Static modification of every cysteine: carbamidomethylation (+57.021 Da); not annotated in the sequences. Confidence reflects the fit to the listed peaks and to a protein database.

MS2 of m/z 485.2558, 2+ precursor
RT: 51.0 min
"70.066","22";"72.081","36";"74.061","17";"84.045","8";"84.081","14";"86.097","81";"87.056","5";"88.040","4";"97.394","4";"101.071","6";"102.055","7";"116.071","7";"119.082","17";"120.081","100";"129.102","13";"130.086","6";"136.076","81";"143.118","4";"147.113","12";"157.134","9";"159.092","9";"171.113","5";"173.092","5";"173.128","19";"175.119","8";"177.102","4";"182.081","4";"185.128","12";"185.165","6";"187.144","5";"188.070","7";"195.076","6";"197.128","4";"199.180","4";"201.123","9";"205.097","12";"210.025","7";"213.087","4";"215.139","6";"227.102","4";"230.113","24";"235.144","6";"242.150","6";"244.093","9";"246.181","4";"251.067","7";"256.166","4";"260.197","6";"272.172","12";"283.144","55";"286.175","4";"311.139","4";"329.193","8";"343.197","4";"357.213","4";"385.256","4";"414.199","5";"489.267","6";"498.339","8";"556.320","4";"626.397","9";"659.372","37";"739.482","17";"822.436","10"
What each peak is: y1 +K (147.113), y2 +V (246.181), y4 +DQ (489.267), y6 +GL (659.372), y7 +Y (822.436), b2 +FY (311.139), y1-H2O (129.102), y1-NH3 (130.086), y3-NH3 (357.213), a2 (283.144), internal-GL-CO (143.118), internal-GL (171.113), internal-DQ (244.093), internal-GLDQ (414.199), imm. V (72.081), imm. Q-NH3 (84.045), imm. K-NH3 (84.081), imm. L/I (86.097), imm. D (88.040), imm. Q (101.071), imm. F (120.081), imm. Y (136.076)
Candidate peptides:
  FYGLDQVK: 0.99
Modified residues: none | Formula: C46H68N10O13 | Monoisotopic mass: 968.4967 Da | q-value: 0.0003 | Protein: Amidohydrolase-related domain-containing protein (PLOB_00022826, A0ABN8NN12) | Residues: 281-288 | Species: Porites lobata | Observed mass: 968.497 Da | Order not shown by the fragments: G3-L4, D5-Q6

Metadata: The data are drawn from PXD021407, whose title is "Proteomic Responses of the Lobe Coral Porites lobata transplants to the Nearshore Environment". The sample material stems from Porites lobata. The sample: material: coral fragment; extract: host S9 post-mitochondrial protein fraction, tryptic digest. The protease here was trypsin. Spectra were recorded on Q Exactive using HCD fragmentation.